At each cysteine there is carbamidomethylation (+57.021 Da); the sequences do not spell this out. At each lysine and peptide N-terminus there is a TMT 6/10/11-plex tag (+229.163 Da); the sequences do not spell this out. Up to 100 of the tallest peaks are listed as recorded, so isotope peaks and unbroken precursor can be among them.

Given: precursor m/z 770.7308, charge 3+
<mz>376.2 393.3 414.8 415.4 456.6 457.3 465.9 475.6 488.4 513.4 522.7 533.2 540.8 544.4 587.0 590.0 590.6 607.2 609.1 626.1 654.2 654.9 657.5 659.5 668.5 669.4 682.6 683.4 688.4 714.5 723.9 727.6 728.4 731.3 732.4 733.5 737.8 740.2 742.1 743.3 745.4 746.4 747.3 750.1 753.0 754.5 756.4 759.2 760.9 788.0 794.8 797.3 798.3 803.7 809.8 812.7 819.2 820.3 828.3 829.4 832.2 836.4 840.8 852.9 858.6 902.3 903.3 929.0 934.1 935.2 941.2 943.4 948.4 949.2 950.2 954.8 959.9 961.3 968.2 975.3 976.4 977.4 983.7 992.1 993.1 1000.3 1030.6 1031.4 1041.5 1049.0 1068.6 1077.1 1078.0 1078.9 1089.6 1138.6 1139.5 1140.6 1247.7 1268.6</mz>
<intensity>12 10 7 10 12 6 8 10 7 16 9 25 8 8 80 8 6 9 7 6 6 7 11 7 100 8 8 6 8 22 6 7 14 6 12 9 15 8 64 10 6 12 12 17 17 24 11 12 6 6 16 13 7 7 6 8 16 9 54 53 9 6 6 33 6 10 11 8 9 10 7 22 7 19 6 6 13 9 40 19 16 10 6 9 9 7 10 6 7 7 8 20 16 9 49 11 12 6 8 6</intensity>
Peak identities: 668.5 (b8^2), 587.0 (b7^2), 742.1 (b9^2), 828.3 (y8), 975.3 (y9), 1138.6 (y10), 1068.6 (b16^2), 465.9 (b5^2), 414.8 (y8^2), 488.4 (y9^2), 954.8 (b13^2), 731.3 (y7)
Hits:
  WHFETLEYFPSELGGLR, 0.99
Modifications: only the fixed ones; Share of listed intensity explained: 27%; Bond coverage: 7 of 16; From protein: Peptide chain release factor 1-like, mitochondrial (Mtrf1l, Q8BJU9); Location: 155-171; Residues the ladder does not order: W1-T5, L6-E7, S11-L13, G14-L16

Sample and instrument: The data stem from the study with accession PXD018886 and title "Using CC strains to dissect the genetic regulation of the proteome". The material is from Mus musculus. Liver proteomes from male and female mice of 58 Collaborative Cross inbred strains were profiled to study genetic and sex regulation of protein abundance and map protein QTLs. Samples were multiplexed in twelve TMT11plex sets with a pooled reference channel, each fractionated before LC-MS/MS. The sample: material: liver; strain: Collaborative Cross inbred strains (mixed); mixed: 10 Collaborative Cross mice of both sexes plus pooled reference channel. The sample was digested using trypsin. Measured on Orbitrap Fusion Lumos (CID). Low-resolution MS/MS; allow 0.5 m/z on fragment masses.